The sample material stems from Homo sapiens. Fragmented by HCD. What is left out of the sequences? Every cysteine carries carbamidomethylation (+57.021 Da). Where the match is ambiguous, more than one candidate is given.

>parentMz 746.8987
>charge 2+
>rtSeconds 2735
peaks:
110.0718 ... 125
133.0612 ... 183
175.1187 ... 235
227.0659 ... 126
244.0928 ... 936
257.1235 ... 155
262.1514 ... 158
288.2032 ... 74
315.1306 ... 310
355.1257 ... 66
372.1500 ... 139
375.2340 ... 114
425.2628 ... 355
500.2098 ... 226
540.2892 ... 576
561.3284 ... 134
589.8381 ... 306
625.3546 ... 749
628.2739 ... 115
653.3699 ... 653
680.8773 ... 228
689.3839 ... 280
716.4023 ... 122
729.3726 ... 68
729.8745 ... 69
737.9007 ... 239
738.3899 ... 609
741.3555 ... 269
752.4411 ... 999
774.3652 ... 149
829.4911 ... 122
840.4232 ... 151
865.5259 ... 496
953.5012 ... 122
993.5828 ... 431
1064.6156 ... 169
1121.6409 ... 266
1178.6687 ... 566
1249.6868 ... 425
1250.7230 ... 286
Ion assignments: 175.1187 y1, 288.2032 y2, 425.2628 y3, 540.2892 y4, 653.3699 y5, 752.4411 y6, 865.5259 y7, 993.5828 y8, 1064.6156 y9, 1121.6409 y10, 561.3284 y10++, 1178.6687 y11, 589.8381 y11++, 1249.6868 y12, 625.3546 y12++, 689.3839 y13++, 244.0928 b2, 315.1306 b3, 372.1500 b4, 500.2098 b6, 628.2739 b7, 741.3555 b8, 840.4232 b9, 953.5012 b10, 680.8773 y13-NH3++, 227.0659 b2-NH3, 355.1257 b4-NH3, 737.9007 prec-H2O++, 738.3899 prec-NH3++, 257.1235 int. QAG, 110.0718 immonium H
Leading candidate: DQAGGAQIVIDHLR (confidence 99%)
Modifications: none
Elemental formula: C63H105N21O21
Calculated mass: 1491.7794 Da
Precursor mass error: +2.3 ppm
Intensity explained: 89%
Protein match: Rap1 GTPase-GDP dissociation stimulator 1 (RAP1GDS1, P52306)
Taxon: Homo sapiens
Measured neutral mass: 1491.783 Da
Residues whose order the peaks leave open: none